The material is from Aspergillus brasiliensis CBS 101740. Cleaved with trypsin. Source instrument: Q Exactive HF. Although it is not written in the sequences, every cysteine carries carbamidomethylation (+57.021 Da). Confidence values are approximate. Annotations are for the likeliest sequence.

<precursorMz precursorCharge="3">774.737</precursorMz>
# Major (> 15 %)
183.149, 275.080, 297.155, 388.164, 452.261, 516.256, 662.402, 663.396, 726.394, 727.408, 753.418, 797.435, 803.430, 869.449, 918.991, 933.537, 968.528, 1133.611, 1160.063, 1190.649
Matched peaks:
m/z 275.080: b2+
m/z 388.164: b3+
m/z 803.430: y15++
m/z 1190.649: y11+
Suggested sequence: NCIVVMTSNLGAEFLARPTTK
Assignment confidence: 0.90
Formula: C100H168N28O31S2 | Monoisotopic mass: 2321.1872 Da | Matched intensity: 30% | Bond coverage: 4 of 20 | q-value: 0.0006 | Source protein: Clp R domain-containing protein (ASPBRDRAFT_442369, A0A1L9URA5) | Location: 744-764 | Species: Aspergillus brasiliensis | Neutral mass: 2321.189 Da | Stretches of unproven order: N1-C2, V4-M6, T7-L10, G11-K21